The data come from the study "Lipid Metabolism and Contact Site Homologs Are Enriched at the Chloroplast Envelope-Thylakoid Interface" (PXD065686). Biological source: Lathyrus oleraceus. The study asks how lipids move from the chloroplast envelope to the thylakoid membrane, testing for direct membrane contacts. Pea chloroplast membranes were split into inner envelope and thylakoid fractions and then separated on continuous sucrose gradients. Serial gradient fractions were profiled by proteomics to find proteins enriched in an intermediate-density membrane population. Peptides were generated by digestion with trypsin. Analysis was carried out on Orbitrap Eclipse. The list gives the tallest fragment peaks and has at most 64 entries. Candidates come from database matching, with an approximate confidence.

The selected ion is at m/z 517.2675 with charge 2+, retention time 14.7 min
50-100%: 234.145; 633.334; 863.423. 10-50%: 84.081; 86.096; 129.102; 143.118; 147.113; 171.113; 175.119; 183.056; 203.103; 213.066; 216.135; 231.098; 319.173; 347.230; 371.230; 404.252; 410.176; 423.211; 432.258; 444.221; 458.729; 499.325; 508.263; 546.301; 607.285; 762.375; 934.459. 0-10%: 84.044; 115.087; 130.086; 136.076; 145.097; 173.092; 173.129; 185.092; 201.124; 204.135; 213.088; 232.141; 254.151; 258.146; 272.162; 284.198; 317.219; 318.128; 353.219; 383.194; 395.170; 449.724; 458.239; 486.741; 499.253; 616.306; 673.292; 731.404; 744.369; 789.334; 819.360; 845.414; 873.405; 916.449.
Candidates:
1. VATESNLSGR 0.99
PTMs: none
Molecular formula: C41H72N14O17
Precursor error: +0.4 ppm
Share of listed intensity explained: 61%
Cleavages seen: 9 of 9
Protein's organism: Pisum sativum
Neutral mass: 1032.520 Da
Residues whose order the peaks leave open: none
Peak annotations:
| m/z | ion |
|---|---|
| 633.334 | y6+ |
| 863.423 | y8+ |
| 143.118 | a2+ |
| 762.375 | y7+ |
| 934.459 | y9+ |
| 171.113 | b2+ |
| 458.729 | y9-H2O++ |
| 86.096 | L/I immonium |
| 546.301 | y5+ |
| 423.211 | y8-H2O++ |
| 319.173 | y3+ |
| 508.263 | precursor-H2O++ |
| 175.119 | y1+ |
| 231.098 | internal TE |
| 203.103 | internal TE-CO |
| 432.258 | y4+ |
| 258.146 | internal LSG |
| 272.162 | b3+ |
| 232.141 | y2+ |
| 744.369 | y7-H2O+ |
| 201.124 | internal LS |
| 916.449 | y9-H2O+ |
| 213.088 | internal TE-H2O |
| 254.151 | b3-H2O+ |
| 383.194 | b4-H2O+ |
| 845.414 | y8-H2O+ |
| 173.092 | internal AT |
| 84.044 | E-H2O immonium |
| 318.128 | internal TES |
| 173.129 | internal LS-CO |
| 616.306 | y6-NH3+ |
| 145.097 | internal AT-CO |